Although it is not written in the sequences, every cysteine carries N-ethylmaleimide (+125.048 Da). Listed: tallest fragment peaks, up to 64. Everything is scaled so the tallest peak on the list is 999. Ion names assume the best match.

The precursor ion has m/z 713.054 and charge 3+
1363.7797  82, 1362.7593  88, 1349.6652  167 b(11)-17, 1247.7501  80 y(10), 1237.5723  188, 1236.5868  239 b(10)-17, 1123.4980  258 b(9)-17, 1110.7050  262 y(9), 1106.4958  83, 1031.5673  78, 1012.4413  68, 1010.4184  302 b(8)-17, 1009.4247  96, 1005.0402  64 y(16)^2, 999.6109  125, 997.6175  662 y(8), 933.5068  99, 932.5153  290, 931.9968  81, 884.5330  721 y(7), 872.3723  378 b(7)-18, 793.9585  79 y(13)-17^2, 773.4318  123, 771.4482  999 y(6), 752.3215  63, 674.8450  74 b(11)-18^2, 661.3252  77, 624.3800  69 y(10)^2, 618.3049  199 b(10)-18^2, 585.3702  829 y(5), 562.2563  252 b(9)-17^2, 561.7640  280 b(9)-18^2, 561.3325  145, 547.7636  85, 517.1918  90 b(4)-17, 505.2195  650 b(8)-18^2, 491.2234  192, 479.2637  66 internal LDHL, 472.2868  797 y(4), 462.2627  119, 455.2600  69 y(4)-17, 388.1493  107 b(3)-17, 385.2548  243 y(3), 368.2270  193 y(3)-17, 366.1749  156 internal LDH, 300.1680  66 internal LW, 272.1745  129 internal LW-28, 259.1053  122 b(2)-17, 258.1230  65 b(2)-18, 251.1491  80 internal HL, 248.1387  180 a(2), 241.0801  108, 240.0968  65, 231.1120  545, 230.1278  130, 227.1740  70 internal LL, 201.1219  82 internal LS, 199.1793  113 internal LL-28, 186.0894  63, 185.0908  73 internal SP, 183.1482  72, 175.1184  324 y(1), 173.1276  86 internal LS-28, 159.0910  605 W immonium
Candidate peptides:
#1 QFEEQLDHLLLWLSPIR	firm, 99%
Modified residues: none
Share of listed intensity explained: 77%
Cleavages seen: 10 of 16
Protein match: Dystrophin (Dmd, P11530)
Protein positions: 2324-2340
Residues the ladder does not order: F2-D7, P15-I16

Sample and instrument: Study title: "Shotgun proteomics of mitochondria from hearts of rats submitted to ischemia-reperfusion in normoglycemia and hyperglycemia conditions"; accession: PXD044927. Source organism: Rattus norvegicus. The proteins were cleaved with trypsin. MS/MS acquired on Q Exactive HF.